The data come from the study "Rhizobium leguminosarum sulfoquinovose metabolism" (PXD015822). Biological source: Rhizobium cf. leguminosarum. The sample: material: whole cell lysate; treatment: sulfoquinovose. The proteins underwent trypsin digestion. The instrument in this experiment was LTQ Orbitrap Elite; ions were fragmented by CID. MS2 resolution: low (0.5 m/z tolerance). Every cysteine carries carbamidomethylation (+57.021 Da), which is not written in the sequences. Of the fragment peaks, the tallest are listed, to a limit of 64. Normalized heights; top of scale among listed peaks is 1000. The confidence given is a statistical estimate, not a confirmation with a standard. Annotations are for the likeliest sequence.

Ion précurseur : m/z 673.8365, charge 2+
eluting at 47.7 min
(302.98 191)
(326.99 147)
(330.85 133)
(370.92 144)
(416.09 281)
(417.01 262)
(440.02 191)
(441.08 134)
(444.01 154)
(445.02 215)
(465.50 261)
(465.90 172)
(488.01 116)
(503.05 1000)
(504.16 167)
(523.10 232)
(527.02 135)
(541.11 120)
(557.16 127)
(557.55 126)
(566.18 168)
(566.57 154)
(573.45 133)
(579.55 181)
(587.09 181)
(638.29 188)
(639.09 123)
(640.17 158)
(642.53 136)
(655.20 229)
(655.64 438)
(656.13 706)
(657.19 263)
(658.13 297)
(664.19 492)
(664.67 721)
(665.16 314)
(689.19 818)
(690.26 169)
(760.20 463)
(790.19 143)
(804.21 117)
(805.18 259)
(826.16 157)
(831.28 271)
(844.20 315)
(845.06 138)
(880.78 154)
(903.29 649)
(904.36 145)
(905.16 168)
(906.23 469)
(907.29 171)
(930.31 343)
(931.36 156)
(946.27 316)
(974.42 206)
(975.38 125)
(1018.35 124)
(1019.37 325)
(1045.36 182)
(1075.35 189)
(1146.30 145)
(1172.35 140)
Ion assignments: 302.98 y2 | 416.09 y3 | 503.05 y4 | 689.19 y5 | 760.20 y6 | 831.28 y7 | 946.27 y8 | 1075.35 y9 | 1146.30 y10 | 587.09 b6 | 658.13 b7 | 844.20 b8 | 1172.35 b11 | 640.17 b7-H2O | 826.16 b8-H2O | 488.01 a5 | 664.67 precursor-H2O 2+ | 504.16 y4 13C | 690.26 y5 13C | 845.06 b8 13C
Proposed peptide: VTAEDAAWSIQR [high]
Modified residues: none
Explained intensity: 39%
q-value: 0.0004